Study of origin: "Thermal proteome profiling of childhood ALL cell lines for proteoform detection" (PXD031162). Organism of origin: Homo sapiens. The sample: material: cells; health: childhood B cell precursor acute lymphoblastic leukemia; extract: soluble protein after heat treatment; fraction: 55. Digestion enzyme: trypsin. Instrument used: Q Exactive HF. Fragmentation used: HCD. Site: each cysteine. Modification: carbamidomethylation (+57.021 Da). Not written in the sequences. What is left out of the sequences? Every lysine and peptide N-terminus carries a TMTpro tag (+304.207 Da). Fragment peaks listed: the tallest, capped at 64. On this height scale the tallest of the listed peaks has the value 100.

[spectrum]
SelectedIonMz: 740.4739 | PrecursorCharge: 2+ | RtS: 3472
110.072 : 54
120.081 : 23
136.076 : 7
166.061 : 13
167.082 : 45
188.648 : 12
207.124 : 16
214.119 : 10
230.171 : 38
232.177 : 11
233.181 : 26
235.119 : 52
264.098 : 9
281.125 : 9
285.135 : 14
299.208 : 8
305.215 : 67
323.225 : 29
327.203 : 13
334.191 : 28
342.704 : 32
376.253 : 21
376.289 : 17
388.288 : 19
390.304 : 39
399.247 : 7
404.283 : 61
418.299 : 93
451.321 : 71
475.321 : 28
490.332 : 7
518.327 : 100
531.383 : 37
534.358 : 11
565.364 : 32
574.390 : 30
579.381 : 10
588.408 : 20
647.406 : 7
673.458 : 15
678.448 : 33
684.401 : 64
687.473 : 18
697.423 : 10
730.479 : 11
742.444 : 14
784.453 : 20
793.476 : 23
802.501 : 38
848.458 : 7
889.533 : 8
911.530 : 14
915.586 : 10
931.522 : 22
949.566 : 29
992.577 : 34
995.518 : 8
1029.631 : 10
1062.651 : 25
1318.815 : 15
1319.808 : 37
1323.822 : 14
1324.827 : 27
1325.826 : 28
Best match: IIGVDINK
Posterior probability: 99%
Chemical formula: C55[13C]14H120N12[15N]4O18
Mass error: +1.0 ppm
Matched intensity: 33%
Bond coverage: 7 of 7
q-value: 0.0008
Source protein: Alcohol dehydrogenase class-3 (ADH5, P11766)
Location: 219-226
Taxon: Homo sapiens
Order not shown by the fragments: none
Ions assigned: 305.215 [whole tag], 390.304 [a1], 418.299 [b1], 451.321 [y1], 531.383 [b2], 565.364 [y2], 588.408 [b3], 678.448 [y3], 687.473 [b4], 793.476 [y4], 802.501 [b5], 915.586 [b6], 949.566 [y6], 1029.631 [b7], 1062.651 [y7]